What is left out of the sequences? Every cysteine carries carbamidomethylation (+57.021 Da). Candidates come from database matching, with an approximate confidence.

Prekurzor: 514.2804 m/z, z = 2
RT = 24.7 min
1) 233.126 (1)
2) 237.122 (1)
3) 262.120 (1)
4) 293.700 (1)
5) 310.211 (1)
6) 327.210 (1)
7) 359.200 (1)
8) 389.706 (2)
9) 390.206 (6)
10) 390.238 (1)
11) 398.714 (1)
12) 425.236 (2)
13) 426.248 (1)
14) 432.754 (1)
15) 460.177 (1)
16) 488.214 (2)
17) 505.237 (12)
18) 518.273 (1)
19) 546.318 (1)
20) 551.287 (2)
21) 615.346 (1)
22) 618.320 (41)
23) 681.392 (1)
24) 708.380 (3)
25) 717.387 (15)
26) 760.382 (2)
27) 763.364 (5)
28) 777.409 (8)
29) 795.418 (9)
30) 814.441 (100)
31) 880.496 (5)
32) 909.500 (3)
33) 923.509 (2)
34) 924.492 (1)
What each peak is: 390.206 is y4; 505.237 is y5 +D; 618.320 is y6 +L; 717.387 is y7 +V; 359.200 is y7++; 814.441 is y8 +P; 488.214 is y5-NH3; 398.714 is y8-H2O++; 310.211 is int. PVL; 425.236 is int. PVLD
Ranked matches:
1. NVPVLDSGAR (99%)
Modified residues: none
Molecular formula: C43H74N14O15
Backbone bonds with an ion: 5 of 9
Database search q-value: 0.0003

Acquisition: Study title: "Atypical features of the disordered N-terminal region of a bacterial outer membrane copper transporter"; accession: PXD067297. Sample: Caulobacter vibrioides NA1000. The digestion used trypsin. Which instrument? timsTOF Pro.